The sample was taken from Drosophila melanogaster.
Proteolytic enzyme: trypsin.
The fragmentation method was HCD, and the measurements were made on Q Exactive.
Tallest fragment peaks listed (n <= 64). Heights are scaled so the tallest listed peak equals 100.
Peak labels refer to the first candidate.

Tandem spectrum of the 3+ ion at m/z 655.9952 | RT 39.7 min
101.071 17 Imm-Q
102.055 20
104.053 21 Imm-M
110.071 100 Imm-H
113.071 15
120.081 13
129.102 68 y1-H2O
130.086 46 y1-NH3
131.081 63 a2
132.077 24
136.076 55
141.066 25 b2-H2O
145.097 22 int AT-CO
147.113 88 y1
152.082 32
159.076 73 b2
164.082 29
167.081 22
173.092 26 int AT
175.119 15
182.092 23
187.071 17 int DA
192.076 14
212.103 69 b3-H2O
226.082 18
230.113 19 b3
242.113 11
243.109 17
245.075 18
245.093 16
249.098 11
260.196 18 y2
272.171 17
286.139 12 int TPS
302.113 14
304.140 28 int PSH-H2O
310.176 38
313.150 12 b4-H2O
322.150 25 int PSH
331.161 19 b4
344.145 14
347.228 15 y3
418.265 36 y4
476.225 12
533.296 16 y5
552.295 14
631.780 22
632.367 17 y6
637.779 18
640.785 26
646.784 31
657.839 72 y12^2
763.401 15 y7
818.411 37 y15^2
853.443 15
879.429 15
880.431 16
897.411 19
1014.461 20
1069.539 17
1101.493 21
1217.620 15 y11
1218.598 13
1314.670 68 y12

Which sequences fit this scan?
ASATPSHPPTQQMVDASIK, probability 99%

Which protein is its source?
Histone H1 (His1, P02255), residues 40 to 58 (other genes whose proteins hold it: 4).